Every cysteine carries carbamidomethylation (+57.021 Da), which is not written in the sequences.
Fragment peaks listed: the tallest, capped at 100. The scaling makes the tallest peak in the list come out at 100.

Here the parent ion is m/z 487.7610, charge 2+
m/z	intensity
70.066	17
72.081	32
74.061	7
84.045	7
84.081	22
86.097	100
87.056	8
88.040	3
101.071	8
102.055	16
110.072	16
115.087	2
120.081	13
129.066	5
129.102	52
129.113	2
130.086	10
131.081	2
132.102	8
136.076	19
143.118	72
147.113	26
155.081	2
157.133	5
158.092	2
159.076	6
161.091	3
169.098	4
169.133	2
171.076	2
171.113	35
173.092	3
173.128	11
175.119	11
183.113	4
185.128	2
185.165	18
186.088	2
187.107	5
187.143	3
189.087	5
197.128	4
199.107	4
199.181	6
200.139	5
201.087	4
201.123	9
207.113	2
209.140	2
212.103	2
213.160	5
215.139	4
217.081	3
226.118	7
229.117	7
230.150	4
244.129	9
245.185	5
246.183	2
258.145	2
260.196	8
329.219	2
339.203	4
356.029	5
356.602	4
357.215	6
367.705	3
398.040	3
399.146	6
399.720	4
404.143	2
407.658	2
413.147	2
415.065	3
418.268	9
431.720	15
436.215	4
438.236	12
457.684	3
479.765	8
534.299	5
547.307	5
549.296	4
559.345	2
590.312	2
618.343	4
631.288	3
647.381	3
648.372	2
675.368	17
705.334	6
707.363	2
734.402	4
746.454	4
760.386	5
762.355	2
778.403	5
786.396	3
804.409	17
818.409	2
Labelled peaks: 74.061 (imm. T), 84.045 (imm. E-H2O), 84.081 (imm. K-NH3), 86.097 (imm. L/I), 102.055 (imm. E), 129.102 (y1-H2O), 130.086 (y1-NH3), 143.118 (a2), 147.113 (y1), 171.113 (b2), 260.196 (y2), 418.268 (y4), 547.307 (y5), 618.343 (y6), 675.368 (y7), 786.396 (y8-H2O), 804.409 (y8)
Top candidate: GLEGAEGTLK
Certainty: 0.99
Alternatives: none in contention
PTMs: none; Cleavages seen: 7 of 9; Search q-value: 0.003; Measured neutral mass: 973.507 Da; Stretches of unproven order: G1-L2, G7-T8

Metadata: Proteins were digested with trypsin.